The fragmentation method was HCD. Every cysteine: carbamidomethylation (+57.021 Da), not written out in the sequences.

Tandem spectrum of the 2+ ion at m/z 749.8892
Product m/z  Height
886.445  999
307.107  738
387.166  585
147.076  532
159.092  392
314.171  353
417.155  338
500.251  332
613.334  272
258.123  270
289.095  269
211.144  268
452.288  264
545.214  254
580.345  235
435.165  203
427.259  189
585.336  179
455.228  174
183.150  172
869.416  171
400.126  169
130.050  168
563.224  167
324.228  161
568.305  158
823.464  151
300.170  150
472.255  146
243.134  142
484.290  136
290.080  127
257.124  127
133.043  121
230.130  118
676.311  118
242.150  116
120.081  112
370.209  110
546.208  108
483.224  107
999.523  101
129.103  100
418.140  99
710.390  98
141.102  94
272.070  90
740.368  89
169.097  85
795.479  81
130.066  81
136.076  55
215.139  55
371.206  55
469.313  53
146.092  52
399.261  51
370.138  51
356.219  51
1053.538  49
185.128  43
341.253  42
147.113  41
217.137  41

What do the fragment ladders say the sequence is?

Precursor record: m/z 749.8892 | charge 2+ | neutral mass 1497.764 Da.

Here is the y series, read from the C-terminus and starting from water plus a proton (19.018):
y1 147.076: +128.058 = Q
y2 307.107: +160.031 = C(+57.02)
y3 435.165: +128.058 = Q
y4 563.224: +128.059 = Q
y5 676.311: +113.087 = L/I
y7 886.445: +210.134 = a mass that would fit L/I + P
y8 999.523: +113.078 = L/I
Interval from the last y ion to the full peptide (MH+): 499.25 = an unread stretch

b ions read from the N-terminal end; the starting point is a proton (1.007):
b2 258.123: +257.116 = a mass that would fit A + W, or E + Q
b3 387.166: +129.043 = E
b4 500.251: +113.085 = L/I
b5 613.334: +113.083 = L/I
b6 710.390: +97.056 = P
b7 823.464: +113.074 = L/I

So far the sequence reads (257.116 Da)ELLPLLQQCQ, with masses in place of the unread parts. Mass does not tell L from I, so L stands for either.

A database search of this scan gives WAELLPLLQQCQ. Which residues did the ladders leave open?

Gap 257.116 -> WA (257.116)
Calculated mass 1497.765 Da; observed 1497.764 Da.

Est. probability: 99%
Peak annotations:
| m/z | ion |
|---|---|
| 147.076 | y1 |
| 307.107 | y2 |
| 435.165 | y3 |
| 563.224 | y4 |
| 676.311 | y5 |
| 886.445 | y7 |
| 999.523 | y8 |
| 258.123 | b2 |
| 387.166 | b3 |
| 500.251 | b4 |
| 613.334 | b5 |
| 710.390 | b6 |
| 823.464 | b7 |
| 130.050 | y1-17 |
| 289.095 | y2-18 |
| 290.080 | y2-17 |
| 417.155 | y3-18 |
| 418.140 | y3-17 |
| 545.214 | y4-18 |
| 869.416 | y7-17 |
| 230.130 | a2 |
| 472.255 | a4 |
| 585.336 | a5 |
| 795.479 | a7 |
| 183.150 | LP-28 internal |
| 211.144 | LP internal |
| 215.139 | EL-28 internal |
| 242.150 | LQ internal |
| 243.134 | EL internal |
| 257.124 | QQ internal |
| 314.171 | AEL internal |
| 324.228 | LLP internal |
| 356.219 | ELL internal |
| 370.209 | LQQ internal |
| 452.288 | PLLQ internal |
| 580.345 | PLLQQ internal |
| 133.043 | C(cam) immonium |
| 159.092 | W immonium |